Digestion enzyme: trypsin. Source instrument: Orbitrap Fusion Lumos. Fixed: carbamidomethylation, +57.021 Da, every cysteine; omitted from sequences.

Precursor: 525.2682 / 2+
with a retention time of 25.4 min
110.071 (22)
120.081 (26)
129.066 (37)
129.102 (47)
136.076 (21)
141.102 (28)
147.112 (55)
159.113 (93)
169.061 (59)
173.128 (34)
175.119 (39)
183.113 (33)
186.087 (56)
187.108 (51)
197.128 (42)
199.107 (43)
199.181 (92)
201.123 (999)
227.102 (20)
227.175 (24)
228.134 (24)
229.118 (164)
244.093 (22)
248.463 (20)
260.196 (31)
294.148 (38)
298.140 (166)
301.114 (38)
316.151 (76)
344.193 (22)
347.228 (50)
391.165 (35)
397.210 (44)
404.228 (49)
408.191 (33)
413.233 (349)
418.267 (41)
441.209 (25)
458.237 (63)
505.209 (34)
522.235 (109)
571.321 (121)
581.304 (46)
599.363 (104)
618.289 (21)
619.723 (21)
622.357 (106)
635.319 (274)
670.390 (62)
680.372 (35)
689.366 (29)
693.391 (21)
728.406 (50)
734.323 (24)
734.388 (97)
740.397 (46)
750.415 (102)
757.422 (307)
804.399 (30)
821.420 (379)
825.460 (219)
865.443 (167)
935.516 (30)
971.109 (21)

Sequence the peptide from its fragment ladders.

The 2+ precursor at m/z 525.2682 corresponds to a neutral mass of 1048.522 Da.

y ions: C-terminus first, starting mass water plus a proton (19.018):
y1 147.112: +128.094 = K
y2 294.148: +147.036 = M(+15.99)
y3 408.191: +114.043 = N
y4 522.235: +114.044 = N
y5 635.319: +113.084 = L/I
y6 734.388: +99.069 = V
y7 821.420: +87.032 = S
From: last y ion; to: whole peptide (MH+); difference: 228.11 = a gap that may be D + L/I, or E + V, or M + P (this step gives no order)

For the b series, read from the N-terminus and start from a proton (1.007):
b2 229.118: +228.111 = a gap that may be D + L/I, or E + V, or M + P (this step gives no order)
b3 316.151: +87.033 = S

Partial sequence: (228.111 Da)SVLNNM(ox)K. Leu and Ile weigh the same, so both are written L.

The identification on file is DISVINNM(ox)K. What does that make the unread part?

DI weighs 228.111, for the gap of 228.111.
Its calculated mass is 1048.522 Da, and the precursor gives 1048.522.

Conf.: 99%
Fragment annotation:
129.10 → y1-H2O
147.11 → y1
159.11 → int(SV-CO)
187.11 → int(SV)
201.12 → a2
228.13 → int(IN)
229.12 → b2
294.15 → y2
298.14 → b3-H2O
316.15 → b3
344.19 → y3-CH4SO
391.17 → y3-NH3
397.21 → b4-H2O
408.19 → y3
458.24 → y4-CH4SO
505.21 → y4-NH3
522.24 → y4
571.32 → y5-CH4SO
618.29 → y5-NH3
635.32 → y5
670.39 → y6-CH4SO
734.39 → y6
757.42 → y7-CH4SO
804.40 → y7-NH3
821.42 → y7
Likely interfering peptide: GQDGAGFASIK, charge 2, m/z 525.76; its peaks: b2 186.09, y2 260.20, b3 301.11, y3 347.23, y4 418.27, y6 622.36, y7 693.39, y8 750.42, y9 865.44